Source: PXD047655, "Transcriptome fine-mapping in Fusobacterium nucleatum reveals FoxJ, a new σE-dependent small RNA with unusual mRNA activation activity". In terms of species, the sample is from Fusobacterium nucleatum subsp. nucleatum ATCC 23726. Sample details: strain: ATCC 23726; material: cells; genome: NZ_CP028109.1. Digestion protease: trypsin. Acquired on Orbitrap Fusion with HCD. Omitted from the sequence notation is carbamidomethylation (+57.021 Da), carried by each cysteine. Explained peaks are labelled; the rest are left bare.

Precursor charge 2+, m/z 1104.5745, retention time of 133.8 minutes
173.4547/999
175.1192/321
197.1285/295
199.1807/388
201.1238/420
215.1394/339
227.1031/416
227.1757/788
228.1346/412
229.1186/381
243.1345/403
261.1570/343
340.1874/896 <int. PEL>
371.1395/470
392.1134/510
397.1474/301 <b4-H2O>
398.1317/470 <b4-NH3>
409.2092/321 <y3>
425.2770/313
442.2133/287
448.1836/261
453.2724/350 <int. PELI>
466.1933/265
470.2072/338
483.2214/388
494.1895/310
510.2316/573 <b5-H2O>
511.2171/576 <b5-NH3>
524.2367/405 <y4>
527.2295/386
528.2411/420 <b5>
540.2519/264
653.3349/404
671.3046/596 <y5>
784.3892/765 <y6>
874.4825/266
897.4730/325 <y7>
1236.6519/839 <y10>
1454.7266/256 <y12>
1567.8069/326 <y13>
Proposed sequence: EGNNLILSMPELILFDFDK
ID confidence: 90%
Modifications: none
Theoretical neutral mass: 2207.1184 Da
Cleavages seen: 9 of 18
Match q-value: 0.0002
From protein: OmpA family protein (ompF, D5RC11)
Position in protein: 65-83
Species: Fusobacterium nucleatum
Stretches of unproven order: E1-L5, S8-M9, P10-L12, F17-K19